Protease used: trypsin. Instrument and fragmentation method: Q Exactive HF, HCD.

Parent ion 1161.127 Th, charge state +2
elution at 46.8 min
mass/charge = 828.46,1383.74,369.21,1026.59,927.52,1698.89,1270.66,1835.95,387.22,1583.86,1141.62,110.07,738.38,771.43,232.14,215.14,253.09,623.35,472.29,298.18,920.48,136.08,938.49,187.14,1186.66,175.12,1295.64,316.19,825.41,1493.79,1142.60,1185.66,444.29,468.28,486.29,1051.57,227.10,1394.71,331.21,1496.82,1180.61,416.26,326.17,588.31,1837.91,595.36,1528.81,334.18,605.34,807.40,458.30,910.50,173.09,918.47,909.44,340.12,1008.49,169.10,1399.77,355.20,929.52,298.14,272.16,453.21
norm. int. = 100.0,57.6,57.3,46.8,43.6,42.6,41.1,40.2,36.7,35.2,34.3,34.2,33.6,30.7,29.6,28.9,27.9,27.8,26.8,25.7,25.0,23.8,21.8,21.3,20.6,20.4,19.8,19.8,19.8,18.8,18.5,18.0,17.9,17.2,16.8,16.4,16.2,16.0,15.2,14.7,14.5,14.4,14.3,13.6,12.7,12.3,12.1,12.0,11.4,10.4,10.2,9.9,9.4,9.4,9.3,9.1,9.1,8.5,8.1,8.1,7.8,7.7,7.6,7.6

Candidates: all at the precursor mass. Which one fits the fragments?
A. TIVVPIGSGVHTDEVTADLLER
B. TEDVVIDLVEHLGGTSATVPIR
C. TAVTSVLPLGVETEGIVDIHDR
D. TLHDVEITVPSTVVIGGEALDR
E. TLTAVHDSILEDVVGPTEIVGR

E
Matches among the b and y ions: 2 for A, 2 for B, 3 for C, 3 for D and 29 for E.

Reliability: very likely, 90%
Matched peaks:
- y1, 175.12
- y2, 232.14
- y3, 331.21
- y4, 444.29
- y7, 771.43
- y8, 828.46
- y9, 927.52
- y10, 1026.59
- y11, 1141.62
- y12, 1270.66
- y13, 1383.74
- y14, 1496.82
- y15, 1583.86
- y16, 1698.89
- y17, 1835.95
- y17 2+, 918.47
- b2, 215.14
- b3, 316.19
- b4, 387.22
- b5, 486.29
- b6, 623.35
- b7, 738.38
- b8, 825.41
- b9, 938.49
- b10, 1051.57
- b11, 1180.61
- b12, 1295.64
- b13, 1394.71
- b14, 1493.79
- y9-NH3, 910.50
- b3-H2O, 298.18
- b4-H2O, 369.21
- b5-H2O, 468.28
- b6-H2O, 605.34
- b8-H2O, 807.40
- b9-H2O, 920.48
- a2, 187.14
- a5, 458.30
- a6, 595.36
- TA internal, 173.09
- HD internal, 253.09
- TAV internal, 272.16
- VGPT internal, 355.20
- HDSI internal, 453.21
- imm(H), 110.07